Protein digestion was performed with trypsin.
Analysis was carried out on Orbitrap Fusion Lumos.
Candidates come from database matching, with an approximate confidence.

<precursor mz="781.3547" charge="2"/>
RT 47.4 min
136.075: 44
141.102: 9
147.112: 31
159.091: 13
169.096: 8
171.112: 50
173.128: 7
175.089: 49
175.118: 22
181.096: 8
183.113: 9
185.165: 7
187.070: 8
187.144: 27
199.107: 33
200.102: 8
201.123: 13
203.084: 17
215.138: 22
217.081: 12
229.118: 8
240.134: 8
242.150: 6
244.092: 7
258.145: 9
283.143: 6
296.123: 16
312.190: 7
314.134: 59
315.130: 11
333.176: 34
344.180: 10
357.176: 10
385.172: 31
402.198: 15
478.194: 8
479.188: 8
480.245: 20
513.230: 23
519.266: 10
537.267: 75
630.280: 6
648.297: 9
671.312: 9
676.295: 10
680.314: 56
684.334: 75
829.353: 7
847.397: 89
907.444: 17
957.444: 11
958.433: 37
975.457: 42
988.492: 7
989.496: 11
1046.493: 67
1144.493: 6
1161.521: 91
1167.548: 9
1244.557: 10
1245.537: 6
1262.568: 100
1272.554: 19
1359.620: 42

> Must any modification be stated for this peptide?
Yes, specifically deamidation on N5.

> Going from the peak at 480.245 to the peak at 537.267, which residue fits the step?
The step is 57.022; glycine (G) has residue mass 57.021 and matches it.

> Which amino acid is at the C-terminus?
The residue is lysine (K).

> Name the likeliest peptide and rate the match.
MAPTN(deam)AQYFGFGEK
How sure: high

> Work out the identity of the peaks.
{"y1": 147.112, "y3": 333.176, "y4": 480.245, "y5": 537.267, "y6": 684.334, "y7": 847.397, "y8": 975.457, "y9": 1046.493, "y10": 1161.521, "y11": 1262.568, "y12": 1359.620, "y12^2": 680.314, "b2": 203.084, "y2-H2O": 258.145, "y8-H2O": 957.444, "y8-NH3": 958.433, "y10-NH3": 1144.493, "y11-H2O": 1244.557, "y11-NH3": 1245.537, "y12-H2O^2": 671.312, "a2": 175.089, "int. AP-CO": 141.102, "int. AP": 169.096, "int. PT-CO": 171.112, "int. PT-H2O": 181.096, "int. N(deam)A": 187.070, "int. PT": 199.107, "int. AQ": 200.102, "int. TN(deam)": 217.081, "int. PTN(deam)-H2O": 296.123, "int. PTN(deam)": 314.134, "int. N(deam)AQ": 315.130, "int. APTN(deam)": 385.172, "int. N(deam)AQY": 478.194, "int. PTN(deam)AQ": 513.230, "int. PTN(deam)AQY": 676.295, "immonium Y": 136.075}

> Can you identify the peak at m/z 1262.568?
The ion at m/z 1262.568 is y11, corresponding to the last 11 residues (TNAQYFGFGEK), charge 1+.

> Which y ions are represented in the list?
y1, y3, y4, y5, y6, y7, y8, y9, y10, y11 and y12.